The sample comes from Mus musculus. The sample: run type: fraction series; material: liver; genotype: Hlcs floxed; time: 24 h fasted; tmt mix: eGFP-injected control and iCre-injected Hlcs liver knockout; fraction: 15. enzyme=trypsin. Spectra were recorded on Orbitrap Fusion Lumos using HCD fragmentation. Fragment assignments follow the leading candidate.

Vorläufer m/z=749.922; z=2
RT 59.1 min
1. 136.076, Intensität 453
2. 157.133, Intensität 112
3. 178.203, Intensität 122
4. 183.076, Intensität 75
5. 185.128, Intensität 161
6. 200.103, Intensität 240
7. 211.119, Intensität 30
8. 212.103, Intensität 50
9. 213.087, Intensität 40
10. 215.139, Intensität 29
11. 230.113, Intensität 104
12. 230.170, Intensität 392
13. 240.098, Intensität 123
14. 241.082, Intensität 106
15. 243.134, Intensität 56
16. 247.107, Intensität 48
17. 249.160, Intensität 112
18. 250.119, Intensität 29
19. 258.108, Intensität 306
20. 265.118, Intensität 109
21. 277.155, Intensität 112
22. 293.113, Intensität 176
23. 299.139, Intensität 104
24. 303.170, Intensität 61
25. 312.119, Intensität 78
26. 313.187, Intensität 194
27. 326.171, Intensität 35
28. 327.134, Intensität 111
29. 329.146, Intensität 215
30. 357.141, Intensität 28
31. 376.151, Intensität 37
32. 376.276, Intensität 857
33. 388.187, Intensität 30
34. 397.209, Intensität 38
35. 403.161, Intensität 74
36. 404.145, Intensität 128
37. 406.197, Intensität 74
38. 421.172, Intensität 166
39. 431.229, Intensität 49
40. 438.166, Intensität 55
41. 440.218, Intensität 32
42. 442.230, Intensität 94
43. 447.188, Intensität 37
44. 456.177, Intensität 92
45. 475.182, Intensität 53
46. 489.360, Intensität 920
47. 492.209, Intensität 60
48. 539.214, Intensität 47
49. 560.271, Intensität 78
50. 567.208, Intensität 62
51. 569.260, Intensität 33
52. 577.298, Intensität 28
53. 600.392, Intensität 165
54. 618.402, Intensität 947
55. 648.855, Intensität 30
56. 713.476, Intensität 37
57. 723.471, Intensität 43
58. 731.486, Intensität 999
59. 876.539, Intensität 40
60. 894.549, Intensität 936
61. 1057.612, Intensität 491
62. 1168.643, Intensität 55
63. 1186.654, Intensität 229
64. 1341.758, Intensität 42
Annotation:
376.28 → y1 +K(tmt)
489.36 → y2 +L
618.40 → y3 +E
731.49 → y4 +L
894.55 → y5 +Y
1057.61 → y6 +Y
1186.65 → y7 +E
185.13 → b2 +IA
313.19 → b3 +Q
442.23 → b4 +E
600.39 → y3-H2O
713.48 → y4-H2O
876.54 → y5-H2O
1168.64 → y7-H2O
648.86 → y8-H2O++
157.13 → a2
200.10 → internal-AQ
215.14 → internal-LE-CO
230.11 → internal-QE-CO
240.10 → internal-QE-H2O
243.13 → internal-LE
249.16 → internal-YL-CO
258.11 → internal-QE
265.12 → internal-EY-CO
277.16 → internal-YL
293.11 → internal-EY
299.14 → internal-YY-CO
327.13 → internal-YY
329.15 → internal-AQE
388.19 → internal-YLE-H2O
403.16 → internal-QEY-H2O
406.20 → internal-YLE
421.17 → internal-QEY
438.17 → internal-EYY-H2O
440.22 → internal-YYL
456.18 → internal-EYY
492.21 → internal-AQEY
569.26 → internal-EYYL
136.08 → imm. Y
230.17 → cleaved tag
Sequence: IAQEYYLELK(tmt)
Match confidence: 0.99
Backbone bonds with an ion: 8 of 9; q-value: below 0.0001; Protein match: NADH dehydrogenase [ubiquinone] 1 alpha subcomplex assembly factor 4 (Ndufaf4, Q9D1H6); Position in protein: 136-145; Taxon: Mus musculus; Order not fixed by the main ion series: I1-A2